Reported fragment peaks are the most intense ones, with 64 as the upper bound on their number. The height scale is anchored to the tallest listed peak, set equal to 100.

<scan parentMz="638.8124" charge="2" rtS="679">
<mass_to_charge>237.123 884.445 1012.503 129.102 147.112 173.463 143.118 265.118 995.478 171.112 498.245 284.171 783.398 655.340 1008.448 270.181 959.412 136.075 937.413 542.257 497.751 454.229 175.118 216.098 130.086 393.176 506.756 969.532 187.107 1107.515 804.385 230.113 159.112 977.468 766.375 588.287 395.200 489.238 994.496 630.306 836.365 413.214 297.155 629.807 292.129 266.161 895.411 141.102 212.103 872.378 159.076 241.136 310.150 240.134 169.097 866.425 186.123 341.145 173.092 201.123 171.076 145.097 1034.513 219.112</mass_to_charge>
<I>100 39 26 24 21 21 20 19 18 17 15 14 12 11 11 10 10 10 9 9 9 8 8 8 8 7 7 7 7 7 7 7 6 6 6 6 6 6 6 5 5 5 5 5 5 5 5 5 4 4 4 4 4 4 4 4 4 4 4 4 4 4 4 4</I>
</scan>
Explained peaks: [(147.112, "y1 +K"), (284.171, "y2 +H"), (413.214, "y3 +E"), (542.257, "y4 +E"), (655.340, "y5 +L"), (783.398, "y6 +Q"), (884.445, "y7 +T"), (1012.503, "y8 +Q"), (506.756, "y8++"), (588.287, "y9++ +Y"), (265.118, "b2 +TY"), (393.176, "b3 +Q"), (129.102, "y1-H2O"), (130.086, "y1-NH3"), (266.161, "y2-H2O"), (395.200, "y3-H2O"), (766.375, "y6-NH3"), (994.496, "y8-H2O"), (995.478, "y8-NH3"), (497.751, "y8-H2O++"), (498.245, "y8-NH3++"), (237.123, "a2"), (629.807, "prec-H2O++"), (212.103, "int(QT-H2O)"), (230.113, "int(QT)"), (292.129, "int(YQ)"), (136.075, "immonium Y"), (630.306, "prec-H2O++ iso1")]
Possible peptides:
1. TYQTQLEEHK: confident, 99%
Modifications: none | Chemical formula: C55H85N15O20 | Monoisotopic mass: 1275.6095 Da | Explained intensity: 62% | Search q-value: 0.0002 | Precursor neutral mass: 1275.610 Da

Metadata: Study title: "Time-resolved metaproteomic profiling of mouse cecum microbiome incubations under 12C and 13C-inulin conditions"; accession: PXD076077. Proteins were digested with trypsin. Acquired on Orbitrap Fusion with HCD.